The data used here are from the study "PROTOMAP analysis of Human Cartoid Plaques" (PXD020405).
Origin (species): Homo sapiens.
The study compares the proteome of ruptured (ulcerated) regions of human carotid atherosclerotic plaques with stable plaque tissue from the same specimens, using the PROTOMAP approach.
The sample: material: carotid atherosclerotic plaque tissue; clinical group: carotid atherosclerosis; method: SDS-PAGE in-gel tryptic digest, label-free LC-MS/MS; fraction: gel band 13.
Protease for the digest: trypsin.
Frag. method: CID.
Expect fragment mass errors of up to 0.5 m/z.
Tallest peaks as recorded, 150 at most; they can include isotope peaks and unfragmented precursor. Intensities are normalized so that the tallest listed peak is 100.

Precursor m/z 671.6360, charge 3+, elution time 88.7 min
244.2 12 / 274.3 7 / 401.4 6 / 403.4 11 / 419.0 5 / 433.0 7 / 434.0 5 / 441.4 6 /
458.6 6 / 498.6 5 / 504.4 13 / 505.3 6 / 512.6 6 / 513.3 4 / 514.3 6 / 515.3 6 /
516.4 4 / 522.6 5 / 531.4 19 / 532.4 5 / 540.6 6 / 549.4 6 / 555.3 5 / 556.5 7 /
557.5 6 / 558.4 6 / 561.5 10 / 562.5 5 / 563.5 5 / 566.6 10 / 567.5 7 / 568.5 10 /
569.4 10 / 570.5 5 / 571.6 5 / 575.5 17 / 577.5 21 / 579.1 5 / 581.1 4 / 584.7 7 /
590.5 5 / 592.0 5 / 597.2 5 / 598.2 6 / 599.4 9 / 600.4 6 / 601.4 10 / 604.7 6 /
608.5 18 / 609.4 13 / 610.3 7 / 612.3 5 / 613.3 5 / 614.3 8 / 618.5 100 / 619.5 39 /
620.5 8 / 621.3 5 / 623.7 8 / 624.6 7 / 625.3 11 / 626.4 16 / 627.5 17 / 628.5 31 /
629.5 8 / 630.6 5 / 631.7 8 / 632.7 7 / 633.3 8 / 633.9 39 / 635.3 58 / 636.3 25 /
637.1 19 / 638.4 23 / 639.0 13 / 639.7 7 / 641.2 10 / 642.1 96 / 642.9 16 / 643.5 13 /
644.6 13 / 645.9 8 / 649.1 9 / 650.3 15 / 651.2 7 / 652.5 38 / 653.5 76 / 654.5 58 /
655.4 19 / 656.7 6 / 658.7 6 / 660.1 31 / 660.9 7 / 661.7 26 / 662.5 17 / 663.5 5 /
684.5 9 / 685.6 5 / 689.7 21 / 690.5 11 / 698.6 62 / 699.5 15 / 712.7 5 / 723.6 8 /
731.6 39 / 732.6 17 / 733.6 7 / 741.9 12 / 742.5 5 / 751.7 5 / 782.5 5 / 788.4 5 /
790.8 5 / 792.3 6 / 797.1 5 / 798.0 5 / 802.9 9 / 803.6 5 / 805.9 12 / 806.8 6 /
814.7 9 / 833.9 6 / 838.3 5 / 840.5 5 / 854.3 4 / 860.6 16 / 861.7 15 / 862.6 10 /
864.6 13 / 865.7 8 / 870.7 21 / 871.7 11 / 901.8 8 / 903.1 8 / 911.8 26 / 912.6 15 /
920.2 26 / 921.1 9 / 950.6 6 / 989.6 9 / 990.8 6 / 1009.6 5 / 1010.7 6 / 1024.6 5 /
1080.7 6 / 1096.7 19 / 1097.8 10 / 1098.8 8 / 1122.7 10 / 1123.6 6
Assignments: 274.3: y2 | 403.4: y3 | 531.4: y4 | 618.5: y5 | 731.6: y6 | 860.6: y7 | 989.6: y8 | 575.5: y9 2+ | 660.1: y11 2+ | 814.7: y14 2+ | 901.8: y15 2+ | 633.9: y16 3+ | 864.6: b8 | 1024.6: b9 | 577.5: b10 2+ | 642.1: b11 2+ | 698.6: b12 2+ | 741.9: b13 2+ | 870.7: b15 2+ | 920.2: b16 2+ | 601.4: y5-NH3 or y15 3+ | 532.4: y4 M+1 | 619.5: y5 M+1 | 732.6: y6 M+1 | 865.7: b8 M+1 | 990.8: y8 M+1
Top candidate: NPC[Propionamide]HNGGLC[Carbamidomethyl]EEISQEVR, medium
Measured neutral mass: 2011.886 Da